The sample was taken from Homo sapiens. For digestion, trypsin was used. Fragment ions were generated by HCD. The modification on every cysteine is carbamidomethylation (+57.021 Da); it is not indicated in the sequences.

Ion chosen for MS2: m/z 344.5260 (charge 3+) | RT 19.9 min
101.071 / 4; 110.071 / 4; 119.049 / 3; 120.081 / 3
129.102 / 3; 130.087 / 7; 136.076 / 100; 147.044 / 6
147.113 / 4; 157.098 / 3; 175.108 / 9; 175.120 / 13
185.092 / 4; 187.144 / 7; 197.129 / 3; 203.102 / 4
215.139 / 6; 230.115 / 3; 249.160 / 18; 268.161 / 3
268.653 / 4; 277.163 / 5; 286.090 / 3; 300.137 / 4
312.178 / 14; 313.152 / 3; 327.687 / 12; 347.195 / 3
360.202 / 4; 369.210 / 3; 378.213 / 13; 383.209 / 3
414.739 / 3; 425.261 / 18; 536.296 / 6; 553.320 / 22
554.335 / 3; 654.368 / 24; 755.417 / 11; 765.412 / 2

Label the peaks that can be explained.
175.120: y1 +R; 312.178: y2 +H; 425.261: y3 +L; 553.320: y4 +Q; 277.163: y4²⁺; 654.368: y5 +T; 327.687: y5²⁺; 755.417: y6 +T; 378.213: y6²⁺; 536.296: y4-NH3; 268.653: y4-NH3²⁺; 369.210: y6-H2O²⁺; 249.160: a2; 175.108: TT-CO internal; 185.092: TT-H2O internal; 187.144: LT-CO internal; 197.129: LT-H2O internal; 203.102: TT internal; 215.139: LT internal; 230.115: TQ internal; 101.071: Imm-Q; 110.071: Imm-H; 136.076: Imm-Y

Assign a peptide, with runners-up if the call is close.
1) YLTTQLHR 0.99

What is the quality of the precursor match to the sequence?
With a calculated m/z of 344.5259, the error comes to +0.2 ppm.

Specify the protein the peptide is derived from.
Cytosolic endo-beta-N-acetylglucosaminidase (ENGASE, Q8NFI3), residues 254 to 261.

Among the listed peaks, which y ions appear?
y1, y2, y3, y4, y5 and y6.

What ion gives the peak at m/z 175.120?
The signal at m/z 175.120 is annotated y1: the last residue (R), charge 1+.